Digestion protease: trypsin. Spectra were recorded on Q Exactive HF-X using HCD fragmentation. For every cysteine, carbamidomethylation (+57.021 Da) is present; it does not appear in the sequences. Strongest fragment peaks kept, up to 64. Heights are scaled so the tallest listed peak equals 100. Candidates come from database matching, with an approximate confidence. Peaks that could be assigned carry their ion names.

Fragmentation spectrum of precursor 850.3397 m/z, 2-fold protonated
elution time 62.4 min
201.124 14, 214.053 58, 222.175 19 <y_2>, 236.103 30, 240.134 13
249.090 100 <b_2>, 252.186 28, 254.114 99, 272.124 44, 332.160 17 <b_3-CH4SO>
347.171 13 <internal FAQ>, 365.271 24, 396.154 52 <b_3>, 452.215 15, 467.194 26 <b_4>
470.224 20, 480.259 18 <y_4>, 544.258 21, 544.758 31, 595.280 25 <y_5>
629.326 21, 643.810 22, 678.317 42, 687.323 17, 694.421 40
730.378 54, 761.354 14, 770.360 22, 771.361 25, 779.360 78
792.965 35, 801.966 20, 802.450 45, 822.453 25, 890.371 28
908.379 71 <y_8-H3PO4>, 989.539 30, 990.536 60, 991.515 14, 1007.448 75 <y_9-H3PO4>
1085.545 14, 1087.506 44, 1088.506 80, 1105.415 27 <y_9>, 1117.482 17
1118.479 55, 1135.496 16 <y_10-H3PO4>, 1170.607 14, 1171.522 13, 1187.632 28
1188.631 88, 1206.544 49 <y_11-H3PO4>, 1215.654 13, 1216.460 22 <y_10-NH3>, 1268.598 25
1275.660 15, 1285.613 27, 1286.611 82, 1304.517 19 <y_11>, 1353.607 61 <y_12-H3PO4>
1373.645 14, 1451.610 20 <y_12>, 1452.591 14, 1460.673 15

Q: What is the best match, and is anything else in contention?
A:
1. TM(ox)FAQVES(ph)DDEEAK(+4)	99%